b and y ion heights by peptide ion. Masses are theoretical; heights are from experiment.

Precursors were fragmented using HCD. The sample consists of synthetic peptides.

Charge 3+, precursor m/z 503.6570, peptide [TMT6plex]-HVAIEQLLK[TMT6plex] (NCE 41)
184.118, 3 = b1++
233.652, 17 = b2++
245.184, 1 = y2++
269.171, 27 = b3++
325.713, 6 = b4++
367.229, 67 = b1
376.276, 69 = y1
390.234, 10 = b5++
454.264, 2 = b6++
466.298, 51 = b2
489.360, 76 = y2
537.335, 100 = b3
602.444, 24 = y3
650.419, 24 = b4
730.502, 6 = y4
779.461, 20 = b5
859.545, 2 = y5
907.520, 6 = b6

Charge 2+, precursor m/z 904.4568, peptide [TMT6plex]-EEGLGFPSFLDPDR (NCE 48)
175.119, 100 = y1
290.146, 7 = y2
359.213, 23 = b1
387.199, 93 = y3
488.255, 20 = b2
545.277, 30 = b3
658.361, 15 = b4
715.382, 30 = b5
862.451, 9 = b6
946.463, 1 = y8

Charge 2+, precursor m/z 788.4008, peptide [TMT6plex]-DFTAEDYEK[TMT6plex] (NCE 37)
345.197, 100 = b1
376.276, 71 = y1
492.266, 38 = b2
505.318, 20 = y2
593.313, 37 = b3
664.350, 27 = b4
668.382, 57 = y3
783.409, 18 = y4
793.393, 24 = b5
908.420, 75 = b6
912.451, 9 = y5
983.488, 16 = y6
1071.483, 12 = b7
1084.536, 8 = y7
1200.526, 13 = b8
1231.604, 11 = y8

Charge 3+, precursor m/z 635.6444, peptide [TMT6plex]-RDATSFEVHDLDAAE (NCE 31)
148.060, 80 = y1
219.098, 60 = y2
251.153, 10 = b2++
518.767, 90 = b7++
568.301, 90 = b8++
636.830, 50 = b9++
694.344, 100 = b10++
750.886, 20 = b11++
808.399, 90 = b12++
843.918, 60 = b13++
879.436, 20 = b14++

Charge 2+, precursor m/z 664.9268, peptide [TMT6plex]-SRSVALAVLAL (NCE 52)
132.102, 56 = y1
203.139, 28 = y2
317.202, 12 = b1
365.724, 100 = b5++
422.266, 91 = b6++
457.785, 45 = b7++
473.303, 21 = b2
506.829, 3 = y10++
507.319, 3 = b8++
560.335, 6 = b3
659.404, 26 = b4
730.441, 71 = b5
843.525, 64 = b6
914.562, 47 = b7
1013.630, 3 = b8

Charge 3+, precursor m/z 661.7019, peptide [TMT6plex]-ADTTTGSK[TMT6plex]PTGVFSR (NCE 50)
175.119, 78 = y1
262.151, 17 = y2
301.207, 35 = b1
409.219, 11 = y3
416.234, 100 = b2
508.288, 6 = y4
517.282, 29 = b3
565.309, 15 = y5
610.848, 10 = b8++
618.330, 18 = b4
666.357, 4 = y6
719.377, 16 = b5
763.410, 26 = y7
776.399, 19 = b6
863.431, 14 = b7

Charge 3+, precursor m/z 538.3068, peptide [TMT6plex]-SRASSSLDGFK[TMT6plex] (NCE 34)
237.155, 4 = b2++
262.176, 2 = y2++
316.190, 2 = b4++
359.706, 2 = b5++
376.276, 21 = y1
403.222, 8 = b6++
459.764, 9 = b7++
517.277, 100 = b8++
523.344, 8 = y2
545.788, 9 = b9++
580.366, 49 = y3
619.322, 4 = b10++
695.393, 15 = y4
805.437, 1 = b6
808.477, 2 = y5
895.509, 1 = y6
918.521, 1 = b7
1033.548, 3 = b8
1090.569, 1 = b9

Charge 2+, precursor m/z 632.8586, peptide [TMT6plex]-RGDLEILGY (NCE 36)
182.081, 19 = y1
239.103, 19 = y2
336.206, 4 = b4++
352.187, 3 = y3
386.271, 3 = b1
400.727, 100 = b5++
457.269, 31 = b6++
513.811, 14 = b7++
542.322, 9 = b8++
558.320, 13 = b3
671.404, 5 = b4
800.446, 77 = b5
913.530, 28 = b6
1026.615, 6 = b7
1083.636, 4 = b8

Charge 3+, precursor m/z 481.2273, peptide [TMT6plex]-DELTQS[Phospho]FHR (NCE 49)
156.593, 5 = y2++
175.119, 49 = y1
312.178, 14 = y2
345.197, 87 = b1
459.246, 8 = y3
474.240, 100 = b2
587.324, 11 = b3
688.371, 1 = b4

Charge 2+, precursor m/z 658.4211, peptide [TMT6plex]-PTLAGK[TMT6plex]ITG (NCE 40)
177.087, 2 = y2
327.223, 5 = b1
428.271, 100 = b2
513.839, 75 = b6++
541.355, 92 = b3
570.381, 30 = b7++
612.392, 70 = b4
620.905, 13 = b8++
647.429, 24 = y4
669.413, 29 = b5
704.450, 76 = y5
775.488, 68 = y6
888.572, 25 = y7
989.619, 16 = y8

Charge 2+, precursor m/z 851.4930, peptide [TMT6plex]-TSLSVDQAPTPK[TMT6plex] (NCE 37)
331.218, 15 = b1
376.276, 9 = y1
418.250, 21 = b2
473.328, 100 = y2
531.334, 18 = b3
574.376, 6 = y3
618.366, 25 = b4
671.429, 46 = y4
717.434, 9 = b5
742.466, 12 = y5
832.461, 38 = b6
870.525, 7 = y6
960.520, 21 = b7
985.552, 6 = y7
1031.557, 19 = b8
1084.620, 2 = y8
1128.610, 1 = b9
1171.652, 3 = y9
1229.657, 4 = b10
1371.768, 1 = y11

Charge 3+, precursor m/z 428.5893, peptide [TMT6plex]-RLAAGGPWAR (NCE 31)
175.119, 100 = y1
193.639, 31 = b1++
246.156, 17 = y2
250.181, 6 = b2++
265.148, 77 = y4++
285.700, 10 = b3++
293.658, 18 = y5++
321.218, 9 = b4++
322.169, 3 = y6++
349.729, 9 = b5++
357.688, 2 = y7++
378.240, 94 = b6++
386.271, 4 = b1
426.766, 75 = b7++
432.235, 39 = y3
519.806, 97 = b8++
529.288, 46 = y4
555.325, 50 = b9++
586.310, 27 = y5
641.430, 2 = b4
643.331, 81 = y6
698.451, 4 = b5
714.368, 37 = y7
755.473, 28 = b6
785.405, 19 = y8
852.525, 2 = b7
898.489, 11 = y9
1038.605, 3 = b8